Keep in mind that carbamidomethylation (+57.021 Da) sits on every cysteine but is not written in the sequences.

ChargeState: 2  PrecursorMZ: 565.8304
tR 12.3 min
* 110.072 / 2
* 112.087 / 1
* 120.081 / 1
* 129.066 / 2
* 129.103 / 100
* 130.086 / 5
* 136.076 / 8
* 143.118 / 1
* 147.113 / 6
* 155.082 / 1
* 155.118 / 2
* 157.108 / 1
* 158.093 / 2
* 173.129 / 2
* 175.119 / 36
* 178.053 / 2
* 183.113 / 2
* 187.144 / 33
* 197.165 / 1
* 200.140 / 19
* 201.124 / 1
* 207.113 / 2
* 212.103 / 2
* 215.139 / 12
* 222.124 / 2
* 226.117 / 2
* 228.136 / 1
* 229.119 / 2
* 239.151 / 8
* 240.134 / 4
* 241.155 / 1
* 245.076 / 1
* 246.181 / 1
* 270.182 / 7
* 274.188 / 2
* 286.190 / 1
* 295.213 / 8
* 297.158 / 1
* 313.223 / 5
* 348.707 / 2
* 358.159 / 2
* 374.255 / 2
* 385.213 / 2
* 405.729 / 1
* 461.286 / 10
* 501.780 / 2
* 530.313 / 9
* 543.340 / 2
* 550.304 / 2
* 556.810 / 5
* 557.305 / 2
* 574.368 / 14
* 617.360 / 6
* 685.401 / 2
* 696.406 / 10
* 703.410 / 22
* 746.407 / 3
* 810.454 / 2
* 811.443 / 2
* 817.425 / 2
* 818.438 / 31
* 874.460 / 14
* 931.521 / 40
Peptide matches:
- AKLDELSAKR: 0.99
Molecular formula: C48H87N15O16
Precursor mass error: +0.6 ppm
Explained intensity: 44%
Backbone bonds with an ion: 8 of 9
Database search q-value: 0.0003
Organism: Homo sapiens
Measured neutral mass: 1129.646 Da
Assigned peaks: imm. R-NH3 (112.09) | y1-H2O (157.11) | y1-NH3 (158.09) | internal LS-CO (173.13) | y1 (175.12) | b2-NH3 (183.11) | b2 (200.14) | internal LS (201.12) | internal LD (229.12) | internal DE (245.08) | y2-NH3 (286.19) | b3-H2O (295.21) | b3 (313.22) | internal LDE (358.16) | y3 (374.26) | y4 (461.29) | y9^2+ (530.31) | y5 (574.37) | y6-H2O (685.40) | y6 (703.41) | y7 (818.44) | y8 (931.52)

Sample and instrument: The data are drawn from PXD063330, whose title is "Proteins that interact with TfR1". The sample comes from Homo sapiens. The study investigates noncanonical nuclear functions of transferrin receptor 1 (TfR1), including its interaction with p53 and regulation of nucleotide excision repair genes. To find TfR1 interaction partners, cells stably expressing Flag-tagged TfR1 were subjected to anti-Flag immunoprecipitation, and co-precipitated proteins were identified by LC-MS/MS. Anti-Flag immunoprecipitation from Flag-TfR1 stably transfected cells; proteins separated on silver-stained gel, excised, destained, reduced (DTT), alkylated (iodoacetamide), trypsin digested overnight; nanoLC-MS/MS on Q Exactive. Recorded for this sample: material: cell lysate immunoprecipitate; genotype: stable Flag-TfR1 expression; treatment: anti-Flag pull-down (bait Flag-TfR1); extract: anti-Flag immunoprecipitation, gel-excised tryptic digest. Proteins were proteolysed with trypsin. Setup: Q Exactive, HCD.